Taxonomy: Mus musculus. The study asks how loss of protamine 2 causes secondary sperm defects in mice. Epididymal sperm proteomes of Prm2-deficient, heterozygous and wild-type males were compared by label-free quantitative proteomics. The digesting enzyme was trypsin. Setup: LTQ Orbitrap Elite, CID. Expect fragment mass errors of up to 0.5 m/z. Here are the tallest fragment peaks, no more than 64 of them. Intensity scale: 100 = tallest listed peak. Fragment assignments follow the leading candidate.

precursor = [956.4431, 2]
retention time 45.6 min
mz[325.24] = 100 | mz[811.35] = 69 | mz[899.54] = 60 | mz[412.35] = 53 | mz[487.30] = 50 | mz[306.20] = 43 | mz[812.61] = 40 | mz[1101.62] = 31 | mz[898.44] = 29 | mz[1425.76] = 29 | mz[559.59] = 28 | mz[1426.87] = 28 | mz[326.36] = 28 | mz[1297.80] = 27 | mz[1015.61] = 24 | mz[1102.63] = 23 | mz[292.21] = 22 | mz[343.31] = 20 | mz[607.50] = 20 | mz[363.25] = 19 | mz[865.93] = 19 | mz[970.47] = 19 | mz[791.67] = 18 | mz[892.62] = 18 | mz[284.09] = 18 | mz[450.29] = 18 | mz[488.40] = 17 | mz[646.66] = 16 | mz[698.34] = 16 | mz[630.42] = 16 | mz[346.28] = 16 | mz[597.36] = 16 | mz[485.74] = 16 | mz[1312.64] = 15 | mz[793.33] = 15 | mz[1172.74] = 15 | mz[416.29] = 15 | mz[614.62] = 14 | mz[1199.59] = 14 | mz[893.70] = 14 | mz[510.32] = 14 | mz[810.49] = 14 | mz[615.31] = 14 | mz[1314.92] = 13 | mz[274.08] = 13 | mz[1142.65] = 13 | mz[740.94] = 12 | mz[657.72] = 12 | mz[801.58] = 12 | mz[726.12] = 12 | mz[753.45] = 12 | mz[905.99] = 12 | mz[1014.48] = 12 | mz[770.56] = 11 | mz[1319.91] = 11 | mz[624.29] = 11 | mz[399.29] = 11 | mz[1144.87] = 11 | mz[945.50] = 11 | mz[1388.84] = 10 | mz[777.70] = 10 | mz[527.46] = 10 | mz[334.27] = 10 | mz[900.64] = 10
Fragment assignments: 487.30 -> y4, 615.31 -> y5, 811.35 -> y7, 898.44 -> y8, 1142.65 -> y10, 770.56 -> b6, 899.54 -> b7, 1014.48 -> b8, 1101.62 -> b9, 1297.80 -> b11, 1425.76 -> b12, 306.20 -> y3-H2O, 597.36 -> y5-H2O, 753.45 -> b6-NH3, 488.40 -> y4 isotope, 900.64 -> b7 isotope, 1102.63 -> b9 isotope, 1426.87 -> b12 isotope
Assignment: YLHENLEDSPVQYAAY
Confidence in the match: 99%
Other candidates: none in contention
Theoretical neutral mass: 1910.8687 Da; Precursor mass error: +1.6 ppm; Explained intensity: 37%; Cleavages seen: 6 of 15; Peptide ends: one end was not made by the enzyme; Order not shown by the fragments: Y1-L6, P10-V11, Y13-Y16